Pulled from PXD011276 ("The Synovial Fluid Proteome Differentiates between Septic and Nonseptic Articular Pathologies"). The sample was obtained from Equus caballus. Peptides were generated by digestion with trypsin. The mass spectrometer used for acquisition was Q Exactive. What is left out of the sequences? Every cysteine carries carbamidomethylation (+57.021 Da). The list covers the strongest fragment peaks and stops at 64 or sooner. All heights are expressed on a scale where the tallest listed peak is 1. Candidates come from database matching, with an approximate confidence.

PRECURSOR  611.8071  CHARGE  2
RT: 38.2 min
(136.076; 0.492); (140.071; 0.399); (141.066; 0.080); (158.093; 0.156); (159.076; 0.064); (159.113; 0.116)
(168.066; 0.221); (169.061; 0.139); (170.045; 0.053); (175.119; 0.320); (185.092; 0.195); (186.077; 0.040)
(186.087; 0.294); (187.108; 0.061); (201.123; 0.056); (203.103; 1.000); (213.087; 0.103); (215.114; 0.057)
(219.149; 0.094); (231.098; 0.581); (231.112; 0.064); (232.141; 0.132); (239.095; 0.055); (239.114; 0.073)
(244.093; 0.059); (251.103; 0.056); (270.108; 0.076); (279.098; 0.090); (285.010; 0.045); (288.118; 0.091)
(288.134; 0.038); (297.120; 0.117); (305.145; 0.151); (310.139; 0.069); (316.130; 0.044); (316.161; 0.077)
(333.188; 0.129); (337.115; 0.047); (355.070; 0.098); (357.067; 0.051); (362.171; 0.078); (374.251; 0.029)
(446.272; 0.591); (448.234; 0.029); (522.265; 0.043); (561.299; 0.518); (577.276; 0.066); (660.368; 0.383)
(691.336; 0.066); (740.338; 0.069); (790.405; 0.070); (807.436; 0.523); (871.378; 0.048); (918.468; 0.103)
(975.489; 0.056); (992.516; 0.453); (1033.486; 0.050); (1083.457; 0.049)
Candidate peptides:
1) TEGQFVDLTGR - 99%
PTMs: none | Precursor mass error: +0.6 ppm | Backbone bonds with an ion: 9 of 10 | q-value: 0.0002
Assignments: 175.119 = y1; 232.141 = y2; 333.188 = y3; 446.272 = y4; 561.299 = y5; 660.368 = y6; 807.436 = y7; 992.516 = y9; 231.098 = b2; 288.118 = b3; 158.093 = y1-NH3; 215.114 = y2-NH3; 316.161 = y3-NH3; 790.405 = y7-NH3; 918.468 = y8-NH3; 975.489 = y9-NH3; 213.087 = b2-H2O; 270.108 = b3-H2O; 203.103 = a2; 141.066 = int TG-H2O; 159.076 = int TG; 186.087 = int GQ; 362.171 = int FVD
Likely co-fragmented peptide: LTHTSLPPDMYECLR (3+, m/z 611.63): 448.234 = y3; 577.276 = y4; 740.338 = y5; 871.378 = y6; 1083.457 = y8